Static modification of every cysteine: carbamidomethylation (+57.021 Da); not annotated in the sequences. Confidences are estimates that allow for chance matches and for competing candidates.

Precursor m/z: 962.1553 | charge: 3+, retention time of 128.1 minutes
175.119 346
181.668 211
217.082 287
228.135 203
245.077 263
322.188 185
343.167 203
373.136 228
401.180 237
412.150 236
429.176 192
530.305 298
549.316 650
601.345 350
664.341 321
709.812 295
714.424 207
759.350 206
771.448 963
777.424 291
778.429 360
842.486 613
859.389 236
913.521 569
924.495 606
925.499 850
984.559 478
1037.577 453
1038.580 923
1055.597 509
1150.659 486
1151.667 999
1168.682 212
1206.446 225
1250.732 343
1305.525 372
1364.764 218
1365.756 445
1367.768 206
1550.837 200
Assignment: TNGQPFSDDDEVLVQALAAAAGIAVANAR, firm
Monoisotopic mass: 2883.4363 Da
Precursor error: +2.7 ppm
Share of listed intensity explained: 37%
Cleavages seen: 14 of 28
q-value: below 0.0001
Organism: Mycobacterium tuberculosis
Measured neutral mass: 2883.444 Da
Stretches of unproven order: T1-Q4, P5-E11, L13-V14, Q15-A16, V25-A28
Peak labels:
771.448	y8
842.486	y9
913.521	y10
1055.597	y12
984.559	y11
1305.525	b12
601.345	y6
175.119	y1
530.305	y5
401.180	b4
1206.446	b11
1168.682	y13
714.424	y7
1367.768	y15
228.135	internal VQ
Apparently also in the isolation window: DEQGQDVLLFIDNIFR/2 at m/z 961.49, with b2 245.077, y2 322.188, b3 373.136, y4 549.316, y5 664.341, y6 777.424, y7 924.495, y8 1037.577, y9 1150.659, y11 1364.764

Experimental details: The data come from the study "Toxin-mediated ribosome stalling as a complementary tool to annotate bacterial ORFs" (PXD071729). This sample is of Mycobacterium tuberculosis H37Rv origin. For digestion, trypsin was used. The peptides were measured on Orbitrap Eclipse.